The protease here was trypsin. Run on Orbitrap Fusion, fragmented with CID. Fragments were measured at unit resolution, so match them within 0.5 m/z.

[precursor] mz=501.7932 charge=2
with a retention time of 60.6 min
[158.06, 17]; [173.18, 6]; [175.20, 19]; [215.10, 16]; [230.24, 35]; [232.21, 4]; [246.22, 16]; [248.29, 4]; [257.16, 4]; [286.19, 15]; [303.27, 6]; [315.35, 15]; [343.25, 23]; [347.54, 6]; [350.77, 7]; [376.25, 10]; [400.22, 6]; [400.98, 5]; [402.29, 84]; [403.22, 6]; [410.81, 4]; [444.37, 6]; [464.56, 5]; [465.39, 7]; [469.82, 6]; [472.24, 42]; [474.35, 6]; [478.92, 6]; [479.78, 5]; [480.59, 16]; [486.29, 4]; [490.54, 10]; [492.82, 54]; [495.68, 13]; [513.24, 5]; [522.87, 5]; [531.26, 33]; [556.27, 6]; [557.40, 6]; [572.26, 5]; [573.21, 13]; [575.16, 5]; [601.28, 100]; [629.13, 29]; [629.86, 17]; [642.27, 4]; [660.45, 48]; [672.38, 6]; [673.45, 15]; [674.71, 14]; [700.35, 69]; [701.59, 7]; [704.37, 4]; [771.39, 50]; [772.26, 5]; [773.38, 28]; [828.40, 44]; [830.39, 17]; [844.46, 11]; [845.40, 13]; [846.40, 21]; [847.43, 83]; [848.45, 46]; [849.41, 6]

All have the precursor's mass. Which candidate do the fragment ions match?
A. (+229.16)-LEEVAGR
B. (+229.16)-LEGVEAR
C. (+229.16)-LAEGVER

(A)
Matches (b and y ions) = 12 for A, 8 for B and 6 for C.

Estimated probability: 99%
Marked peaks:
- y1 +R, 175.20
- y2 +G, 232.21
- y3 +A, 303.27
- y4 +V, 402.29
- y5 +E, 531.26
- y6 +E, 660.45
- b1 +(+229.16)-L, 343.25
- b2 +E, 472.24
- b3 +E, 601.28
- b4 +V, 700.35
- b5 +A, 771.39
- b6 +G, 828.40
- y1-NH3, 158.06
- y2-NH3, 215.10
- y3-NH3, 286.19
- y5-H2O, 513.24
- y6-H2O, 642.27
- a1, 315.35
- a2, 444.37
- a3, 573.21
- a4, 672.38
- parent-H2O++, 492.82
- y4 iso1, 403.22
- b5 iso1, 772.26